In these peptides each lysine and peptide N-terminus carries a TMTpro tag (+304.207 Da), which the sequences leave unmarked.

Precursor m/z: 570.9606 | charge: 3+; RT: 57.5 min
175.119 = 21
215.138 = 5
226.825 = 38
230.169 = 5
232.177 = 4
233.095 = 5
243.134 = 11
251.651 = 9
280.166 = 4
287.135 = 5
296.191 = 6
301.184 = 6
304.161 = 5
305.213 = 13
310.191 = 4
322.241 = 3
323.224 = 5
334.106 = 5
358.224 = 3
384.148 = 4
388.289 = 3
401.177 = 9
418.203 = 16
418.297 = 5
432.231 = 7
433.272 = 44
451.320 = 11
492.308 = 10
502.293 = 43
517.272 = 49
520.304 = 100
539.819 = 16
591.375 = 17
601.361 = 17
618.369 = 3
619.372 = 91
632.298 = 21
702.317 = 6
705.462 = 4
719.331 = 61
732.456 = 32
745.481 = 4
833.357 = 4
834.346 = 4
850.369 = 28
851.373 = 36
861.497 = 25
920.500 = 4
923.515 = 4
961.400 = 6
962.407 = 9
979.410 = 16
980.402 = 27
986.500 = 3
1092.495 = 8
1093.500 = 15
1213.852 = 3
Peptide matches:
1. QSVLEMSDVNER, probability 0.99
PTMs: only the fixed ones | Backbone bonds with an ion: 11 of 11 | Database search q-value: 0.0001 | Precursor neutral mass: 1709.860 Da | Order not fixed by the main ion series: none
Assigned peaks: 175.119 -> y1, 215.138 -> int LE-CO, 243.134 -> int LE, 287.135 -> y2-NH3, 304.161 -> y2, 305.213 -> cleaved tag, 334.106 -> int MSD, 401.177 -> y3-NH3, 418.203 -> y3, 433.272 -> b1, 492.308 -> a2, 502.293 -> b2-H2O, 517.272 -> y4, 520.304 -> b2, 591.375 -> a3, 601.361 -> b3-H2O, 619.372 -> b3, 632.298 -> y5, 719.331 -> y6, 732.456 -> b4, 850.369 -> y7, 861.497 -> b5, 961.400 -> y8-H2O, 979.410 -> y8, 1092.495 -> y9

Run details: Proteins were proteolysed with trypsin. Instrument of acquisition: Orbitrap Fusion Lumos.